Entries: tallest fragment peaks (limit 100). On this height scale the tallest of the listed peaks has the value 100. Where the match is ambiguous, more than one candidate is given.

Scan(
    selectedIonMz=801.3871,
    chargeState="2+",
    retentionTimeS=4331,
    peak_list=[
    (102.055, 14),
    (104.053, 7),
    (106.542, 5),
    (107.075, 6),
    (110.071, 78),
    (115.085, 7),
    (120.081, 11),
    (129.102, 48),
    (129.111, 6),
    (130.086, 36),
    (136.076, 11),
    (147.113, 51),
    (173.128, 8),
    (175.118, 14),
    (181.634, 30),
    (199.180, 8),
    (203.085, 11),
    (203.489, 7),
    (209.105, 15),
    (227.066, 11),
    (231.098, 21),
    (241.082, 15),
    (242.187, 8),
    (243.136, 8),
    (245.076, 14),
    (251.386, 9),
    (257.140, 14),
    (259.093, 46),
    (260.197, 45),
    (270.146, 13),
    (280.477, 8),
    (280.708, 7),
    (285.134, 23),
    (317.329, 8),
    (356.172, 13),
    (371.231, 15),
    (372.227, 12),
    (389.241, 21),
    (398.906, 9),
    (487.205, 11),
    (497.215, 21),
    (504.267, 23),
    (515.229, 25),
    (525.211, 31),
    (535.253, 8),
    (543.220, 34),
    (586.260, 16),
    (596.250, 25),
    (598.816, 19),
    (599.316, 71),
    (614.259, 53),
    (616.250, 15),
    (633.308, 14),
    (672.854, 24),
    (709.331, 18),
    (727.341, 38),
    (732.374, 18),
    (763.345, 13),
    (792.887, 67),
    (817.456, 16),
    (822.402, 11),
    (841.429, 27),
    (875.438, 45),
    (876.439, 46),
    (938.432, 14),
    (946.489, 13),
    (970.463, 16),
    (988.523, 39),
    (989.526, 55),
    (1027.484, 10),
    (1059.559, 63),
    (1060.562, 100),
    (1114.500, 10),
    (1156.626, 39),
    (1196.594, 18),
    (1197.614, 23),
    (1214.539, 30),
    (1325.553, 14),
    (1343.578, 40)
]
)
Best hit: EEFHAILEEDELK [0.99]
Monoisotopic mass: 1600.7621 Da
Error: -1.5 ppm
Explained intensity: 54%
Bonds covered: 10 of 12
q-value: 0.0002
Protein match: ADP-ribosylation factor 3 (ARF3, P40940)
Location: 105-117
Organism: Arabidopsis thaliana
Measured neutral mass: 1600.760 Da
Order not shown by the fragments: L7-E8
Interpreted peaks: 102.055 is a1+, 110.071 is immonium H, 120.081 is immonium F, 129.102 is y1-H2O+, 130.086 is y1-NH3+, 147.113 is y1+, 209.105 is internal-HA, 227.066 is internal-ED-H2O, 231.098 is a2+, 241.082 is b2-H2O+, 242.187 is y2-H2O+, 243.136 is internal-LE, 245.076 is internal-ED, 257.140 is internal-FH-CO, 259.093 is b2+, 260.197 is y2+, 285.134 is internal-FH, 356.172 is internal-FHA, 371.231 is y3-H2O+, 389.241 is y3+, 487.205 is internal-LEED, 504.267 is y4+, 515.229 is a4+, 525.211 is b4-H2O+, 543.220 is b4+, 586.260 is a5+, 596.250 is b5-H2O+, 598.816 is y10++, 614.259 is b5+, 633.308 is y5+, 709.331 is b6-H2O+, 727.341 is b6+, 875.438 is y7+, 876.439 is y7+ isotope, 988.523 is y8+, 1059.559 is y9+

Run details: Sample origin: Arabidopsis thaliana. Sample details: genotype: DCS3 overexpression (HA tag); treatment: immunoprecipitation bait DCS3 (HA tag). The protease used was trypsin. Spectra from Orbitrap Fusion, fragmentation method HCD.